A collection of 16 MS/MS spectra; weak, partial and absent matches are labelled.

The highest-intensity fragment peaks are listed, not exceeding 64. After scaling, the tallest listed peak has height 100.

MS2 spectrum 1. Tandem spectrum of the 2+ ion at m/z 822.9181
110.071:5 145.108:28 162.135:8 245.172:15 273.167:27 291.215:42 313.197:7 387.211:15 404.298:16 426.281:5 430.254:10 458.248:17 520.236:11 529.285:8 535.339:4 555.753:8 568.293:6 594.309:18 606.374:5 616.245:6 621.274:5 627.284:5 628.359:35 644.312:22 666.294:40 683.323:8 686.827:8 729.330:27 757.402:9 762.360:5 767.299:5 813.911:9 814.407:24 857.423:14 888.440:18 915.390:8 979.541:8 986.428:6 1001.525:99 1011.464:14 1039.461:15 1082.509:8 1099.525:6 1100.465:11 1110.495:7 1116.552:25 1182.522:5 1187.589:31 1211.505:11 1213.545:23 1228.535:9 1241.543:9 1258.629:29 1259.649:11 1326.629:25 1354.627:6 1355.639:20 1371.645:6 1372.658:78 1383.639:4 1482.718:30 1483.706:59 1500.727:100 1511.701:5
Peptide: [iTRAQ4plex]-QNAADIMEAMLK[iTRAQ4plex] with a sodium ion in place of a proton (+21.982 Da); the site is not settled [fairly confident]
Annotation:
- 145.108: tag ion
- 245.172: a1
- 273.167: b1
- 291.215: y1
- 387.211: b2
- 404.298: y2
- 430.254: a3
- 458.248: b3
- 529.285: b4
- 535.339: y3
- 606.374: y4
- 627.284: b5-NH3
- 644.312: b5
- 757.402: b6
- 813.911: precursor-H2O 2+
- 814.407: precursor-NH3 2+
- 888.440: b7
- 1001.525: y7
- 1011.464: a8
- 1039.461: b8
- 1082.509: a9
- 1099.525: y8-NH3
- 1110.495: b9
- 1116.552: y8
- 1187.589: y9
- 1213.545: a10
- 1241.543: b10
- 1258.629: y10
- 1326.629: a11
- 1354.627: b11
- 1355.639: y11-NH3
- 1372.658: y11

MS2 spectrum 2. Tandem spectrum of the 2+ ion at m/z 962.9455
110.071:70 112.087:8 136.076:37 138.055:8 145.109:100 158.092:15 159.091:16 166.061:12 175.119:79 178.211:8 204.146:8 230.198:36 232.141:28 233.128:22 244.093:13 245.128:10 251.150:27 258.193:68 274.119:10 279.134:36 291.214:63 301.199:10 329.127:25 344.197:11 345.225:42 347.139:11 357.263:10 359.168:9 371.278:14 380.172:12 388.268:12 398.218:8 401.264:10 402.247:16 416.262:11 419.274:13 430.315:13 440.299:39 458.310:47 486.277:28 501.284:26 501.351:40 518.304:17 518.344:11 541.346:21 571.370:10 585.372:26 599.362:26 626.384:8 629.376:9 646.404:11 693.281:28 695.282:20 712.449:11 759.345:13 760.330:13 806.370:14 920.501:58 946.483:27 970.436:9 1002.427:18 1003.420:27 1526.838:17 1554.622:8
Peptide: [iTRAQ4plex]-LISWYDN[Deamidated]EYGYSNR [doubtful]; [iTRAQ4plex]-LISWYDNEYGYSN[Deamidated]R [doubtful]
Too few site-determining ions to place the modification firmly.
Annotation (top candidate):
- 112.087: immonium R-NH3
- 136.076: immonium Y
- 145.109: tag ion
- 158.092: y1-NH3
- 159.091: immonium W
- 175.119: y1
- 230.198: a1
- 258.193: b1
- 359.168: y3-NH3
- 371.278: b2
- 430.315: a3
- 440.299: b3-H2O
- 458.310: b3
- 626.384: b4-H2O
- 759.345: y6
- 1003.420: y8
- 1554.622: y12

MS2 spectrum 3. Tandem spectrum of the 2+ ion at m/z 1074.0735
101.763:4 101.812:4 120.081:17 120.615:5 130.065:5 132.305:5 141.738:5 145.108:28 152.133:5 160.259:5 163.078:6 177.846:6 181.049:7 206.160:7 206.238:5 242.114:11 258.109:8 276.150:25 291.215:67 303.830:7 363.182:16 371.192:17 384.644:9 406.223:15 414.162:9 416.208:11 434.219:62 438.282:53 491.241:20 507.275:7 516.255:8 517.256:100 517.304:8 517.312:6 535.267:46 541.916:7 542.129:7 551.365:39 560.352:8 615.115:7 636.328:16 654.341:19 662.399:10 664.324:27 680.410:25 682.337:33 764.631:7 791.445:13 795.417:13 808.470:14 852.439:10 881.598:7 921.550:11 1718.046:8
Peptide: [iTRAQ4plex]-MSATFIGNSTAIQELFK[iTRAQ4plex] isolated at M+1 [fairly confident]; [iTRAQ4plex]-MASTFIGNSTAIQELFK[iTRAQ4plex] isolated at M+1 [doubtful]
More than one sequence is compatible with the scan.
PTMs: an iTRAQ 4-plex tag on the N-terminus and an iTRAQ 4-plex tag on K17
Theoretical neutral mass: 2145.1384 Da
Order not fixed by the main ion series: N8-A11
Annotation (top candidate):
- 120.081: immonium F
- 145.108: tag ion
- 258.109: internal-QE
- 276.150: b1
- 291.215: y1
- 363.182: b2
- 371.192: internal-IQE
- 406.223: a3
- 416.208: b3-H2O
- 434.219: b3
- 438.282: y2
- 507.275: a4
- 517.256: b4-H2O
- 535.267: b4
- 551.365: y3
- 654.341: a5
- 662.399: y4-H2O
- 664.324: b5-H2O
- 680.410: y4
- 682.337: b5
- 791.445: y5-NH3
- 795.417: b6
- 808.470: y5
- 852.439: b7
- 921.550: y6

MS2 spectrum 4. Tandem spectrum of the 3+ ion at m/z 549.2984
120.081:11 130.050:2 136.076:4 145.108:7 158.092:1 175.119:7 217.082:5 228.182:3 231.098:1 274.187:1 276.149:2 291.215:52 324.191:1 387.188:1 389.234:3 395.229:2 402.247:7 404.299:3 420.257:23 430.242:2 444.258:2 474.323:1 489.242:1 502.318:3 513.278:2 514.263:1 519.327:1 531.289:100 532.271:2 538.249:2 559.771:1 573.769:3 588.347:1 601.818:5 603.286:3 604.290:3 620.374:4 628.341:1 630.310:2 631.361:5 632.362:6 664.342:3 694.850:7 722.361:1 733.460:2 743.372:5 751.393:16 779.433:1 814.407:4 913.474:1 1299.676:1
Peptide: no confident match

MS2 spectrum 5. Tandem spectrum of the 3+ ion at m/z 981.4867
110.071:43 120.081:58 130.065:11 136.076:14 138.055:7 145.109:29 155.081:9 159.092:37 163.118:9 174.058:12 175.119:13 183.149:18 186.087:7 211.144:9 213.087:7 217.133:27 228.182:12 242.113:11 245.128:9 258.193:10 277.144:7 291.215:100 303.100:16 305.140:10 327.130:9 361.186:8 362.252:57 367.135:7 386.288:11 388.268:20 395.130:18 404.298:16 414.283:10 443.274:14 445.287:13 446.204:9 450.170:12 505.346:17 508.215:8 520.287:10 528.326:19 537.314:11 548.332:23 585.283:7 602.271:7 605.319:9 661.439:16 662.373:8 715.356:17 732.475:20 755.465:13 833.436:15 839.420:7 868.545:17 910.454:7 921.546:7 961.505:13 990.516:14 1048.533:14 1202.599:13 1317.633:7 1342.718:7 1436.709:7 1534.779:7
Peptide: SGPFGQIFRPDNFVFGQSGAGNNWAK[iTRAQ4plex] [fairly confident]
PTMs: an iTRAQ 4-plex tag on K26
Theoretical neutral mass: 2941.4382 Da
Order not fixed by the main ion series: S1-P3, F4-G5, Q6-R9, P10-D11, N12-Q17, G19-A20, G21-N22
Annotation:
- 120.081: immonium F
- 145.109: tag ion
- 159.092: immonium W
- 186.087: internal-GAG
- 242.113: b3
- 291.215: y1
- 327.130: internal-PDN
- 361.186: internal-NFV
- 362.252: y2
- 446.204: b5
- 548.332: y3
- 662.373: y4
- 833.436: y6
- 961.505: y8
- 990.516: b9
- 1048.533: y9
- 1202.599: b11
- 1317.633: b25-H2O 2+

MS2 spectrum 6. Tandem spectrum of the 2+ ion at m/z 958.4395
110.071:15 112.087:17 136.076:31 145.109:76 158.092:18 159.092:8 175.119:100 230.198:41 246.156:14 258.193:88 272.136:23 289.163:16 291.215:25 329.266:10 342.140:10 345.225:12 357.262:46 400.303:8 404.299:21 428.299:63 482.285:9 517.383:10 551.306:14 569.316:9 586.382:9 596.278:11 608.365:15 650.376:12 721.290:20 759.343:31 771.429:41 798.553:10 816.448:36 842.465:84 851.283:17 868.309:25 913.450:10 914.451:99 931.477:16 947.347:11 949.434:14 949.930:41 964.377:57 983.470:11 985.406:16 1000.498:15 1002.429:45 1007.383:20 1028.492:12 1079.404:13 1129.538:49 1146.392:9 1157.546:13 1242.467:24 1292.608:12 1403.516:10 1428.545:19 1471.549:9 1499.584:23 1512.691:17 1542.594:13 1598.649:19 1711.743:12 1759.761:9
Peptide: [iTRAQ4plex]-LVAWYDNEYGYSNR and a sodium ion in place of a proton (+21.982 Da), position not fixed by the fragments [fairly confident]
Annotation:
- 112.087: immonium R-NH3
- 136.076: immonium Y
- 145.109: tag ion
- 158.092: y1-NH3
- 159.092: immonium W
- 175.119: y1
- 230.198: a1
- 258.193: b1
- 272.136: y2-NH3
- 289.163: y2
- 329.266: a2
- 357.262: b2
- 400.303: a3
- 428.299: b3
- 596.278: y5
- 759.343: y6
- 914.451: b6
- 949.434: precursor-H2O 2+
- 949.930: precursor-NH3 2+
- 985.406: y8-NH3
- 1000.498: a7
- 1002.429: y8
- 1028.492: b7
- 1129.538: a8
- 1157.546: b8
- 1471.549: y11-NH3
- 1542.594: y12-NH3

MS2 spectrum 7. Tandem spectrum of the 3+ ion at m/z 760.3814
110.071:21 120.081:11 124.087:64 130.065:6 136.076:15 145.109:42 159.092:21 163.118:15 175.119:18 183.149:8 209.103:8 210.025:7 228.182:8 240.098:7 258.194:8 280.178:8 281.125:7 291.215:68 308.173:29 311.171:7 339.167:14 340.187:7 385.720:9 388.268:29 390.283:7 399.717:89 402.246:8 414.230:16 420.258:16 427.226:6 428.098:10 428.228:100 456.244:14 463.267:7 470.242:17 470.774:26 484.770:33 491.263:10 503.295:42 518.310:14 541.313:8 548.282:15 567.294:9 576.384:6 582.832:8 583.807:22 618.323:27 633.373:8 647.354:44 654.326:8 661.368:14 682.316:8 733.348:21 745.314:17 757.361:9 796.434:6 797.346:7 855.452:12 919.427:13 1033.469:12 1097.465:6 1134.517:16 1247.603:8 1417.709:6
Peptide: [iTRAQ4plex]-YPIE[Methyl]HGIITNWDDM[Oxidation]EK[iTRAQ4plex] [fairly confident]
PTMs: an iTRAQ 4-plex tag on the N-terminus, methylation on E4, oxidation on M14 and an iTRAQ 4-plex tag on K16
Theoretical neutral mass: 2278.1184 Da
Order not fixed by the main ion series: P2-I3, N10-W11
Annotation:
- 110.071: immonium H
- 136.076: immonium Y
- 145.109: tag ion
- 159.092: immonium W
- 280.178: a1
- 281.125: internal-E[Methyl]H
- 291.215: y1
- 308.173: b1
- 399.717: b5 2+
- 402.246: y2-H2O
- 420.258: y2
- 428.228: b6 2+
- 484.770: b7 2+
- 491.263: internal-PIE[Methyl]H
- 503.295: y3-CH4SO
- 518.310: b3
- 541.313: b8 2+
- 548.282: internal-PIE[Methyl]HG
- 567.294: y3
- 582.832: b9-H2O 2+
- 618.323: y4-CH4SO
- 633.373: a4
- 661.368: b4
- 682.316: y4
- 733.348: y5-CH4SO
- 797.346: y5
- 855.452: b6
- 919.427: y6-CH4SO
- 1033.469: y7-CH4SO
- 1097.465: y7
- 1134.517: y8-CH4SO
- 1247.603: y9-CH4SO
- 1417.709: y11-CH4SO

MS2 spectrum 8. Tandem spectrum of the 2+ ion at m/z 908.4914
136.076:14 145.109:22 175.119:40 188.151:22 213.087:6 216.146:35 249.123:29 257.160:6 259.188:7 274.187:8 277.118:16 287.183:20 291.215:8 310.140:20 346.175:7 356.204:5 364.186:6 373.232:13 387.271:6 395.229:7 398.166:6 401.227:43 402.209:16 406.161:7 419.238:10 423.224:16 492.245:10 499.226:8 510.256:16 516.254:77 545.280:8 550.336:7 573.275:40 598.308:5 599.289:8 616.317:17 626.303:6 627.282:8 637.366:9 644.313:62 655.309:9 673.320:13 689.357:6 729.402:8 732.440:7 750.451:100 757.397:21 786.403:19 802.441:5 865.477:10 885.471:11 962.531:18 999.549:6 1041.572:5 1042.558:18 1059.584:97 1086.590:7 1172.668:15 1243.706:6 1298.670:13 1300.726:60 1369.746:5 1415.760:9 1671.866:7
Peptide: [iTRAQ4plex]-AANN[Deamidated]GALPPDLSYIVR [confident]
PTMs: an iTRAQ 4-plex tag on the N-terminus and deamidation on N4
Theoretical neutral mass: 1814.9648 Da
Order not fixed by the main ion series: none
Annotation:
- 136.076: immonium Y
- 145.109: tag ion
- 175.119: y1
- 188.151: a1
- 213.087: internal-PD
- 216.146: b1
- 257.160: y2-NH3
- 259.188: a2
- 274.187: y2
- 287.183: b2
- 310.140: internal-PPD
- 346.175: internal-LSY-H2O
- 364.186: internal-LSY
- 373.232: a3
- 387.271: y3
- 401.227: b3
- 423.224: internal-LPPD
- 499.226: b4-NH3
- 510.256: internal-PPDLS
- 516.254: b4
- 545.280: a5
- 550.336: y4
- 573.275: b5
- 616.317: a6
- 626.303: b6-H2O
- 627.282: b6-NH3
- 637.366: y5
- 644.313: b6
- 673.320: internal-PPDLSY
- 729.402: a7
- 732.440: y6-H2O
- 750.451: y6
- 757.397: b7
- 865.477: y7
- 962.531: y8
- 1041.572: y9-H2O
- 1042.558: y9-NH3
- 1059.584: y9
- 1172.668: y10
- 1243.706: y11
- 1300.726: y12
- 1415.760: y13

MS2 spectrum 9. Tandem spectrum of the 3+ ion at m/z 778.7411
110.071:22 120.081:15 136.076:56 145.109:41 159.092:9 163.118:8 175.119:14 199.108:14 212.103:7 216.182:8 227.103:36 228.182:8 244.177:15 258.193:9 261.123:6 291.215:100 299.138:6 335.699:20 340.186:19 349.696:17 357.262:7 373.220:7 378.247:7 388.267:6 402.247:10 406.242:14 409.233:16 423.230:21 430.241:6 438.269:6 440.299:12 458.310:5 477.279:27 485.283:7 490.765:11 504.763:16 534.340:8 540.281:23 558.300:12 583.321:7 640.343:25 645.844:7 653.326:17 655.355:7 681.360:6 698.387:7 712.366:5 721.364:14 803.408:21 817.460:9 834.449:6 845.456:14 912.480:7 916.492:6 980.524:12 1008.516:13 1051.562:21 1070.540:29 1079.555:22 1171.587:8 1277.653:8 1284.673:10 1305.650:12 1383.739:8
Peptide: [iTRAQ4plex]-RHPYFYAPELLYYAN[Deamidated]K[iTRAQ4plex] [confident]
PTMs: an iTRAQ 4-plex tag on the N-terminus, deamidation on N15 and an iTRAQ 4-plex tag on K16
Theoretical neutral mass: 2333.2088 Da
Order not fixed by the main ion series: R1-H2, P3-Y4, P8-E9
Annotation:
- 110.071: immonium H
- 120.081: immonium F
- 136.076: immonium Y
- 145.109: tag ion
- 199.108: internal-PE-CO
- 227.103: internal-PE
- 261.123: internal-PY
- 291.215: y1
- 340.186: internal-PEL
- 349.696: b4 2+
- 406.242: y2
- 423.230: b5 2+
- 438.269: b2
- 477.279: y3
- 504.763: b6 2+
- 540.281: b7 2+
- 640.343: y4
- 653.326: b9 2+
- 681.360: b4-NH3
- 698.387: b4
- 803.408: y5
- 817.460: a5
- 845.456: b5
- 916.492: y6
- 980.524: a6
- 1008.516: b6
- 1051.562: a7
- 1079.555: b7
- 1277.653: a9
- 1305.650: b9

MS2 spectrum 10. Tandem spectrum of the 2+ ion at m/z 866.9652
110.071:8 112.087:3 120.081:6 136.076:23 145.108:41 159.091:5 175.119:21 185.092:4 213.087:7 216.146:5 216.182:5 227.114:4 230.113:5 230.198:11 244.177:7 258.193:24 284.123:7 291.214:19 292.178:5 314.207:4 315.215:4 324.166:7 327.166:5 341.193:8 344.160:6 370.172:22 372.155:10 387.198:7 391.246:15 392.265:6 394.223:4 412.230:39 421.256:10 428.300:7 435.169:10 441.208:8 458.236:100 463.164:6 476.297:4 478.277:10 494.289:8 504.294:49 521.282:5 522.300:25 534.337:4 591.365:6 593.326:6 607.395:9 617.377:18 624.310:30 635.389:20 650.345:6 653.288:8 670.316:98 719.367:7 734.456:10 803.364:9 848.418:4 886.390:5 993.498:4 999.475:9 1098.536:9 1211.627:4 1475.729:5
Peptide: [iTRAQ4plex]-LYTLVLTDPDAPS[Formyl]R [fairly confident]
PTMs: an iTRAQ 4-plex tag on the N-terminus and formylation on S13
Theoretical neutral mass: 1731.9165 Da
Order not fixed by the main ion series: T7-D8, P9-D10, P12-S13
Annotation:
- 112.087: immonium R-NH3
- 136.076: immonium Y
- 145.108: tag ion
- 175.119: y1
- 185.092: internal-DP-CO
- 213.087: internal-DP
- 230.198: a1
- 258.193: b1
- 284.123: internal-PDA
- 314.207: internal-TLV
- 370.172: y3-NH3
- 387.198: y3
- 421.256: b2
- 441.208: y4-NH3
- 458.236: y4
- 504.294: b3-H2O
- 522.300: b3
- 607.395: a4
- 617.377: b4-H2O
- 635.389: b4
- 653.288: y6-NH3
- 670.316: y6
- 734.456: b5
- 886.390: y8
- 999.475: y9
- 1098.536: y10
- 1211.627: y11
- 1475.729: y13

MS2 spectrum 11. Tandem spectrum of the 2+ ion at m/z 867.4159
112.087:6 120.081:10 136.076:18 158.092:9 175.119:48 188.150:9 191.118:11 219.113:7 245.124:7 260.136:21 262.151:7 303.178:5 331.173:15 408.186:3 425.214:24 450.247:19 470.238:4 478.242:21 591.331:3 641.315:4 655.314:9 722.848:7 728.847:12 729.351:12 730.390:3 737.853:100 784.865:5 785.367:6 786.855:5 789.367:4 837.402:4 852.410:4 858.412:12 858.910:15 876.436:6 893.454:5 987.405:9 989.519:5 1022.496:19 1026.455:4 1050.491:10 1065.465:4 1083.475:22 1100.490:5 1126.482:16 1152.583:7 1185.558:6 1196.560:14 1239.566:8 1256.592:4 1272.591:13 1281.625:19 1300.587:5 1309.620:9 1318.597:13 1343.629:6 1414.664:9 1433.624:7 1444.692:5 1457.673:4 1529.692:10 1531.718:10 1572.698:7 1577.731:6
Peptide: not identified

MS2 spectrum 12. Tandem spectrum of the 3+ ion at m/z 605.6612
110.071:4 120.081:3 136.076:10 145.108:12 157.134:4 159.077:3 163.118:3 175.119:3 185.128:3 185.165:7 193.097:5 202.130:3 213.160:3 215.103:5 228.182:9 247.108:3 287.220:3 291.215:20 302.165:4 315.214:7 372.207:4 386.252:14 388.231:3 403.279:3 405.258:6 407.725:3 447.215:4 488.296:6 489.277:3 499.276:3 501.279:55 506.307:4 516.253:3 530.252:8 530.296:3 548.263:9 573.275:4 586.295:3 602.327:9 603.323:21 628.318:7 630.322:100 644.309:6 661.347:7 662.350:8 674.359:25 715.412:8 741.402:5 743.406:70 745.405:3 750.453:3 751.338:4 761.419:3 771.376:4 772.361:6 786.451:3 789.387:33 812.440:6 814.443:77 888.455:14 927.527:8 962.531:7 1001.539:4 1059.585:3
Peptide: [iTRAQ4plex]-GLADELALVDAD[Dehydrated]TNK[iTRAQ4plex] [fairly confident]
PTMs: an iTRAQ 4-plex tag on the N-terminus, dehydration on D12 and an iTRAQ 4-plex tag on K15
Theoretical neutral mass: 1813.9665 Da
Order not fixed by the main ion series: none
Annotation:
- 145.108: tag ion
- 157.134: internal-LA-CO
- 185.128: internal-LA
- 185.165: internal-LV-CO
- 202.130: b1
- 213.160: internal-LV
- 215.103: internal-VD
- 287.220: a2
- 291.215: y1
- 302.165: y4 2+
- 315.214: b2
- 386.252: b3
- 388.231: y2-NH3
- 405.258: y2
- 488.296: y3-H2O
- 489.277: y3-NH3
- 501.279: b4
- 506.307: y3
- 586.295: y4-NH3
- 602.327: a5
- 603.323: y4
- 630.322: b5
- 674.359: y5
- 715.412: a6
- 743.406: b6
- 771.376: y6-H2O
- 772.361: y6-NH3
- 786.451: a7
- 789.387: y6
- 814.443: b7
- 888.455: y7
- 927.527: b8
- 1001.539: y8

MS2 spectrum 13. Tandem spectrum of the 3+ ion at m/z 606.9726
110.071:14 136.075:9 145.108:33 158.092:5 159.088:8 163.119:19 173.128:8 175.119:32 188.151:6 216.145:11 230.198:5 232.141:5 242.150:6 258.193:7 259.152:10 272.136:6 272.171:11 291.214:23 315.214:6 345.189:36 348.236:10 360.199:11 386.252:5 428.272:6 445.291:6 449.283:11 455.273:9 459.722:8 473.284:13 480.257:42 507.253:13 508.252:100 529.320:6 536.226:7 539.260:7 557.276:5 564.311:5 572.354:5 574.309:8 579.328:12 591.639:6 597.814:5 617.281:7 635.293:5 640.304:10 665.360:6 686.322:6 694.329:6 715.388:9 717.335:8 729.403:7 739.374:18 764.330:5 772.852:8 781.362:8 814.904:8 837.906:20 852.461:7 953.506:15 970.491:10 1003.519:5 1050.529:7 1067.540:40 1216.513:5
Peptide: [iTRAQ4plex]-LQSIGT[Formyl]ENTEENRR [leaning]; [iTRAQ4plex]-LQSIGTENT[Formyl]EENRR [doubtful]
Too few site-determining ions to place the modification firmly.
Annotation (top candidate):
- 145.108: tag ion
- 158.092: y1-NH3
- 175.119: y1
- 230.198: a1
- 258.193: b1
- 386.252: b2
- 445.291: a3
- 455.273: b3-H2O
- 459.722: y7 2+
- 473.284: b3
- 557.276: y4-NH3
- 574.309: y4
- 617.281: y10 2+
- 686.322: y5-NH3
- 717.335: y12 2+
- 772.852: y13-NH3 2+
- 781.362: y13 2+
- 1216.513: y10-NH3

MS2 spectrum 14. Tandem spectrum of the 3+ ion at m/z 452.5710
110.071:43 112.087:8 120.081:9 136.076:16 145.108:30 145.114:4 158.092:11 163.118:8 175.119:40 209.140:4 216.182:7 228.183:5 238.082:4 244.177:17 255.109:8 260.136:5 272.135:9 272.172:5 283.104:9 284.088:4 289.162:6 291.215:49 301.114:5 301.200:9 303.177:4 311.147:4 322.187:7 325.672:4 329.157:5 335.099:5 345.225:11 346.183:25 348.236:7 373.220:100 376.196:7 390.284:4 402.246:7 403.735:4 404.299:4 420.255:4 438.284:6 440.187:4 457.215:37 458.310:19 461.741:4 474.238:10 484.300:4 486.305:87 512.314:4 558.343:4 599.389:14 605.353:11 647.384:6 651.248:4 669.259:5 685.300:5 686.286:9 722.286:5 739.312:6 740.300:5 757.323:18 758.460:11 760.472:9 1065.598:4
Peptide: [iTRAQ4plex]-VEIIANDQ[Ammonia-loss]GNR [tentative]; [iTRAQ4plex]-VEIIAN[Ammonia-loss]DQGNR [doubtful]; [iTRAQ4plex]-VEIIANDQGN[Ammonia-loss]R [doubtful]
Too few site-determining ions to place the modification firmly.
Annotation (top candidate):
- 112.087: immonium R-NH3
- 145.108: tag ion
- 158.092: y1-NH3
- 175.119: y1
- 216.182: a1
- 244.177: b1
- 272.135: y2-NH3
- 283.104: internal-Q[Ammonia-loss]GN
- 284.088: internal-DQ[Ammonia-loss]G
- 289.162: y2
- 301.114: internal-AND
- 329.157: y3-NH3
- 345.225: a2
- 346.183: y3
- 373.220: b2
- 440.187: y4-NH3
- 457.215: y4
- 458.310: a3
- 486.305: b3
- 599.389: b4
- 669.259: y6-NH3
- 686.286: y6
- 739.312: y7-H2O
- 740.300: y7-NH3
- 757.323: y7

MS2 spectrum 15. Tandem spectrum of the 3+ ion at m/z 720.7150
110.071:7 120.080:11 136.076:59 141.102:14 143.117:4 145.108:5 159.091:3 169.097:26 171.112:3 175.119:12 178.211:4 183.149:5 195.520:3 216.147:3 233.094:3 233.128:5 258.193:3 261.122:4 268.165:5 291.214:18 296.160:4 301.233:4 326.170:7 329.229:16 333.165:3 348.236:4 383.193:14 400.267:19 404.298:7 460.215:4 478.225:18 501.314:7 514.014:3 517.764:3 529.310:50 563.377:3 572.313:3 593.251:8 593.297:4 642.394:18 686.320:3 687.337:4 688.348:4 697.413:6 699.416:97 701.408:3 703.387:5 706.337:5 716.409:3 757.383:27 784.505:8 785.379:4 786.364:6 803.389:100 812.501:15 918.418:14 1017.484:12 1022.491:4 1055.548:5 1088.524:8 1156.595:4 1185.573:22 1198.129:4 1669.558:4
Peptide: [iTRAQ4plex]-AIAELGIYPAVDPLDS[Formyl]TSR [doubtful]; [iTRAQ4plex]-AIAELGIYPAVDPLDSTS[Formyl]R [doubtful]; [iTRAQ4plex]-AIAELGIYPAVDPLDST[Formyl]SR [doubtful]
Too few site-determining ions to place the modification firmly.
Annotation (top candidate):
- 136.076: immonium Y
- 141.102: internal-PA-CO
- 143.117: internal-LG-CO
- 145.108: tag ion
- 169.097: internal-PA
- 171.112: internal-LG
- 175.119: y1
- 216.147: b1
- 233.128: internal-YP-CO
- 261.122: internal-YP
- 268.165: internal-PAV
- 301.233: a2
- 326.170: internal-DPL
- 329.229: b2
- 383.193: internal-PAVD
- 400.267: b3
- 460.215: y4-H2O
- 478.225: y4
- 501.314: a4
- 529.310: b4
- 593.251: y5
- 642.394: b5
- 699.416: b6
- 706.337: y6
- 784.505: a7
- 785.379: y7-H2O
- 786.364: y7-NH3
- 803.389: y7
- 812.501: b7
- 918.418: y8
- 1017.484: y9
- 1088.524: y10
- 1185.573: y11

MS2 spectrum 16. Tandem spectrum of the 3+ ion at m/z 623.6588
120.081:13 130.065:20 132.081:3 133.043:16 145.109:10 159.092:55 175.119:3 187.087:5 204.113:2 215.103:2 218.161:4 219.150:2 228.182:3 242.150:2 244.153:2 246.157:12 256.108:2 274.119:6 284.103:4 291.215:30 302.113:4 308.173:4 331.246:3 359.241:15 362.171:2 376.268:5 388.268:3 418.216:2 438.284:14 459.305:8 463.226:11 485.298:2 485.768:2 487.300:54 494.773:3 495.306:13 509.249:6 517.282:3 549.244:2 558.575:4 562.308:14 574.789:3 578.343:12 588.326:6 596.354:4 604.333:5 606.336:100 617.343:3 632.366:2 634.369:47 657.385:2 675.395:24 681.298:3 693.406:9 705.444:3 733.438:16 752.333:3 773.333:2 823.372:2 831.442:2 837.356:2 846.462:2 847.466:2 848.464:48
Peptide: no peptide assigned

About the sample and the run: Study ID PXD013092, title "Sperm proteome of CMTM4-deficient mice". The biological material was derived from Mus musculus. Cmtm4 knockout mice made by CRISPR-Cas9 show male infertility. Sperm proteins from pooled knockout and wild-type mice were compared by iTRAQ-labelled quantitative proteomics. Conditions of this sample: material: sperm; itraq mix: Cmtm4 knockout and wild type. The proteins had been digested by trypsin. For these measurements the instrument was Q Exactive.